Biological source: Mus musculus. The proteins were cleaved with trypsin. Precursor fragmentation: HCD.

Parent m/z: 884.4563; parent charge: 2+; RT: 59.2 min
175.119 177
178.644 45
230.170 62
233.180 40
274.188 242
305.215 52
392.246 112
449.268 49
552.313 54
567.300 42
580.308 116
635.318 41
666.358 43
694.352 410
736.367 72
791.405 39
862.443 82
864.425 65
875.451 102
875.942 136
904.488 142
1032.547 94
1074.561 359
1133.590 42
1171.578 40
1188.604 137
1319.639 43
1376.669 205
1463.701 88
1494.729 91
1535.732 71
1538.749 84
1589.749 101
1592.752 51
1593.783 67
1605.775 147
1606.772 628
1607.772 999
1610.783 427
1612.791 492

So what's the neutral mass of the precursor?
By the relation M = (m/z − 1.00728) × 2, M is 1766.898 Da.

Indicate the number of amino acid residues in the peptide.
It has 13 residues.

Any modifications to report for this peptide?
Yes, list a TMTpro tag on the N-terminus.

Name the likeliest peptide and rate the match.
[TMTpro]-SGMNPIQTMTEVR
Certainty: 99%

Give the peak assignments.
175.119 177 y1
178.644 45 ?
230.170 62 ?
233.180 40 ?
274.188 242 y2
305.215 52 cleaved tag
392.246 112 b1
449.268 49 b2
552.313 54 a3
567.300 42 ?
580.308 116 b3
635.318 41 y5
666.358 43 a4
694.352 410 b4
736.367 72 y6
791.405 39 b5
862.443 82 ?
864.425 65 y7
875.451 102 precursor-H2O++
875.942 136 precursor-NH3++
904.488 142 b6
1032.547 94 b7
1074.561 359 y9
1133.590 42 b8
1171.578 40 y10-NH3
1188.604 137 y10
1319.639 43 y11
1376.669 205 y12
1463.701 88 ?
1494.729 91 b11
1535.732 71 ?
1538.749 84 ?
1589.749 101 ?
1592.752 51 ?
1593.783 67 b12
1605.775 147 ?
1606.772 628 ?
1607.772 999 ?
1610.783 427 ?
1612.791 492 ?

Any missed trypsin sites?
Zero missed sites.